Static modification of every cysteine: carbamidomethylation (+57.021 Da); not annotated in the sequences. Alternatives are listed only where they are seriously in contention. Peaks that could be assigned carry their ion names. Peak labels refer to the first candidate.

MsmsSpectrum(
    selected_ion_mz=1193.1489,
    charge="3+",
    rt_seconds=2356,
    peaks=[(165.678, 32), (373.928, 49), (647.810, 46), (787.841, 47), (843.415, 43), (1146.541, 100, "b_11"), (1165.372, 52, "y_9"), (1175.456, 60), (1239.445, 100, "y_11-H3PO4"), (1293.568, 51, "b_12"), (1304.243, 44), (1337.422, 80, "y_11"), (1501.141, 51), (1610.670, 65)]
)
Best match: HLAGYESSSTLM[+15.9949]TSELESTSLGDSDEEDTM[+15.9949]S[+79.9663]R, doubtful, 30%; alternatively HLAGYESSSTLM[+15.9949]TSELESTSLGDSDEEDT[+79.9663]M[+15.9949]SR, doubtful, 15%; alternatively HLAGYESSSTLM[+15.9949]TSELESTSLGDS[+79.9663]DEEDTM[+15.9949]SR, doubtful, 10%; alternatively something unlisted, tentative, 45%
Same sequence; the site is what is uncertain.
Observed mass: 3576.425 Da

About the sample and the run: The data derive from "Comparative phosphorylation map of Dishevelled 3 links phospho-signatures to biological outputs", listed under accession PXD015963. Material from Homo sapiens was analysed. The sample: strain: HEK293T; material: cells, anti-FLAG immunoprecipitate (DVL3 gel band); genotype: FLAG-DVL3 overexpression; treatment: RIPK4 co-expression; extract: TiO2 phosphopeptide enrichment. Protein digestion was performed with trypsin. Recorded with HCD fragmentation (instrument: LTQ Orbitrap Elite).